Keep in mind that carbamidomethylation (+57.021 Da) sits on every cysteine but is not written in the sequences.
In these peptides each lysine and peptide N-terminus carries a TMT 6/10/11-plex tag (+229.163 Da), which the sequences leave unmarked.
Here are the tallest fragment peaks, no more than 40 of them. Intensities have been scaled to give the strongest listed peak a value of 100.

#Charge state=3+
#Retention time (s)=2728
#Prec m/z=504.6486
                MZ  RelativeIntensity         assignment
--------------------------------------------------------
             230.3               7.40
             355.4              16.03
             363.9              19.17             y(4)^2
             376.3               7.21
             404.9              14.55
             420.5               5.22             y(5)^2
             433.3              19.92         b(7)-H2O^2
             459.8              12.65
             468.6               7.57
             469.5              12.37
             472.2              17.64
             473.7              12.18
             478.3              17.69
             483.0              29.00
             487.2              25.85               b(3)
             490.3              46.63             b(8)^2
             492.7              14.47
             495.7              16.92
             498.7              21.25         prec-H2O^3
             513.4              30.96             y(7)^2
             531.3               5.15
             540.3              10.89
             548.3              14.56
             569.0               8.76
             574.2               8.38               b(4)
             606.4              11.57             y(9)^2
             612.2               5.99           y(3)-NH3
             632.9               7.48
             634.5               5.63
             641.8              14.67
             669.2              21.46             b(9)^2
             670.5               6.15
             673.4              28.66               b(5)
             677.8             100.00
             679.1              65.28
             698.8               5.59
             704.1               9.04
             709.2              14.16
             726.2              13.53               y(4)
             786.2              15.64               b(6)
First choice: AGESVLPPKR (99%)
Precursor mass error: +0.2 ppm
Bond coverage: 7 of 9
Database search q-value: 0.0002
Protein: Protein PRRC2C (Prrc2c, Q3TLH4)
Protein positions: 1499-1508
Organism: Mus musculus
Measured neutral mass: 1510.924 Da

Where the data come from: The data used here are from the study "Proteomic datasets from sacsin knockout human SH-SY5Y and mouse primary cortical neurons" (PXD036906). Organism of origin: Mus musculus. Protease for the digest: trypsin. Fragment ions were generated by CID. Expect fragment mass errors of up to 0.5 m/z.